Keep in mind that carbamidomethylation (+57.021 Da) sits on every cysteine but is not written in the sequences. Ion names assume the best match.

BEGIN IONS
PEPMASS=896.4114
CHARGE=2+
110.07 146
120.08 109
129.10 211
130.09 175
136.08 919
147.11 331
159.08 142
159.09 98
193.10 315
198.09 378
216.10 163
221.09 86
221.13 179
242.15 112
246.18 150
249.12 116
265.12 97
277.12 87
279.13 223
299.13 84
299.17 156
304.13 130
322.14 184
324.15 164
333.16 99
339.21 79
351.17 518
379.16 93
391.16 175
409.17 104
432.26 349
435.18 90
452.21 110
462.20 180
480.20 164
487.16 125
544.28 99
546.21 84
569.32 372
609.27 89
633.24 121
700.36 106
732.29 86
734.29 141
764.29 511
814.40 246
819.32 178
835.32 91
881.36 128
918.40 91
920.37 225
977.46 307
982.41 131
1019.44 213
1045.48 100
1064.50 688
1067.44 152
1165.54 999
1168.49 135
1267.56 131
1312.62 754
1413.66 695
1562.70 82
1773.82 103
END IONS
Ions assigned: 147.11 = y1 | 246.18 = y2 | 432.26 = y3 | 569.32 = y4 | 700.36 = y5 | 814.40 = y6 | 977.46 = y7 | 1064.50 = y8 | 1165.54 = y9 | 1312.62 = y10 | 1413.66 = y11 | 159.08 = b2 | 216.10 = b3 | 379.16 = b4 | 480.20 = b5 | 129.10 = y1-H2O | 130.09 = y1-NH3 | 198.09 = b3-H2O | 462.20 = b5-H2O | 609.27 = b6-H2O | 351.17 = a4 | 193.10 = int GY-CO | 221.09 = int GY | 221.13 = int TF-CO | 249.12 = int TF | 265.12 = int YT | 304.13 = int GYT-H2O | 322.14 = int GYT | 324.15 = int HW | 409.17 = int SGYT | 546.21 = int YNMH | 110.07 = immonium H | 120.08 = immonium F | 136.08 = immonium Y | 159.09 = immonium W
Sequence: ASGYTFTSYNMHWVK (0.99)
Calculated mass: 1790.8086 Da | Measured neutral mass: 1790.808 Da | Residues whose order the peaks leave open: A1-S2

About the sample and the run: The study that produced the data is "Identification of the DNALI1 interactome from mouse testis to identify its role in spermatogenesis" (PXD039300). This sample is of Mus musculus origin. Conditions of this sample: material: testis; genotype: wild type; treatment: anti-DNALI1 immunoprecipitation; extract: anti-DNALI1 immunoprecipitate; method: Orbitrap Fusion HCD DDA. Proteins were cut into peptides with trypsin. Processing: isotope clusters collapsed and converted to charge 1; other peaks left as measured.